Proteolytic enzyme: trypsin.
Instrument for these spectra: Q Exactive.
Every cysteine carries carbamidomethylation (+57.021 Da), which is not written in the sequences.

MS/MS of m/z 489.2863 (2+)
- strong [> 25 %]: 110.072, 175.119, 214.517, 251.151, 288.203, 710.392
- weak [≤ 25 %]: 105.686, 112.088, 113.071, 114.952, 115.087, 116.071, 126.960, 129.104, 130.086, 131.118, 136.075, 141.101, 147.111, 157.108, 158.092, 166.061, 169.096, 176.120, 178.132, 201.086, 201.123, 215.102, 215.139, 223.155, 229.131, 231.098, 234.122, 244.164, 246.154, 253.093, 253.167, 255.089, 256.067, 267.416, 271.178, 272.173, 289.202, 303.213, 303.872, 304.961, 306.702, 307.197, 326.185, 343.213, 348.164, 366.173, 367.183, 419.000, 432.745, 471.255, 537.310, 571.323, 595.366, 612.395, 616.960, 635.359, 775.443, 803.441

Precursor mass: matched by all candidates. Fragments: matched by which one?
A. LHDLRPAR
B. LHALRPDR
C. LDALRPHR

A, which is LHDLRPAR. How many b and y ions match? 10 for A, 4 for B and 3 for C.

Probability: 0.99
Peaks accounted for: 110.072 (imm. H), 112.088 (imm. R-NH3), 141.101 (int(PA-CO)), 157.108 (y1-H2O), 158.092 (y1-NH3), 169.096 (int(PA)), 175.119 (y1), 176.120 (y1 isotope), 223.155 (a2), 229.131 (y2-NH3), 246.154 (y2), 251.151 (b2), 253.093 (int(HD)), 306.702 (y5^2+), 326.185 (y3-NH3), 343.213 (y3), 348.164 (b3-H2O), 366.173 (b3), 432.745 (y7^2+), 595.366 (y5-NH3), 612.395 (y5), 635.359 (b5), 710.392 (y6-NH3), 803.441 (b7)